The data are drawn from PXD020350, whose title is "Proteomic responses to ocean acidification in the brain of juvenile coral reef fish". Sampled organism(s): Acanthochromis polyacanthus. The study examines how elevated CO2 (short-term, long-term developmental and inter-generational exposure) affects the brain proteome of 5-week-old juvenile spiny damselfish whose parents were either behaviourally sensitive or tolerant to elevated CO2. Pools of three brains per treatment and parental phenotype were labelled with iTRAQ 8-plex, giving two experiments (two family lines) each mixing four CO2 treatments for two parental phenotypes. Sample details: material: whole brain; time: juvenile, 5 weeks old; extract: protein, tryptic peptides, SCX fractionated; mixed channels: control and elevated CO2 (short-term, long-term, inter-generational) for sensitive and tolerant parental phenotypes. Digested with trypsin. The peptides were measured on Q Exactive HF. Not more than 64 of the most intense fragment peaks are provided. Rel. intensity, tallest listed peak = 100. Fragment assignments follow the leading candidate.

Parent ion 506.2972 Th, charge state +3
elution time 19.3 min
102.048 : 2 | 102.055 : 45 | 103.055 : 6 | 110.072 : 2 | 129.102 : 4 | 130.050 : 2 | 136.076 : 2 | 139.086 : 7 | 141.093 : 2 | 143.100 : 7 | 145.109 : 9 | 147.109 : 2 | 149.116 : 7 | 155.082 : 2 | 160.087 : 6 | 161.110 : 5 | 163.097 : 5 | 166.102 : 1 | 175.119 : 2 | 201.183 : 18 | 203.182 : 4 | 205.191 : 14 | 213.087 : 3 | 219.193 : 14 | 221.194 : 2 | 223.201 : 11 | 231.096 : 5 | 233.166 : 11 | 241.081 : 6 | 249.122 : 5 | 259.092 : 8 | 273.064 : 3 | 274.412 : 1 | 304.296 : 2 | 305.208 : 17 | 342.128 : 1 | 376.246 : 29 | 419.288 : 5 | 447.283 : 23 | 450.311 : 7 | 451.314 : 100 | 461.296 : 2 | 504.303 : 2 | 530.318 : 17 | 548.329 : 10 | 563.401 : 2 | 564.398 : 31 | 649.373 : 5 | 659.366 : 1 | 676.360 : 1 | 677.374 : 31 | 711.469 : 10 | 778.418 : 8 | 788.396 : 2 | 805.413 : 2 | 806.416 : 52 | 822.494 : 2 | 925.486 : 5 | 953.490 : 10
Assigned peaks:
ion	m/z
y1	451.31
y2	564.40
y3	711.47
b1	376.25
b2	447.28
b3	548.33
b4	677.37
b5	806.42
b6	953.49
y4-H2O	822.49
b3-H2O	530.32
b4-H2O	659.37
b5-H2O	788.40
a2	419.29
a4	649.37
a5	778.42
a6	925.49
int TE-H2O	213.09
int TE	231.10
int EE-H2O	241.08
int EE	259.09
imm. E	102.06
Best hit: (itraq8)-AATEEFIK(itraq8)
Confidence: 99%
Lower-ranked matches: -
Monoisotopic mass: 1515.8758 Da | Share of listed intensity explained: 68% | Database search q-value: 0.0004 | Protein's organism: Acanthochromis polyacanthus | Precursor neutral mass: 1515.870 Da | Residues the ladder does not order: none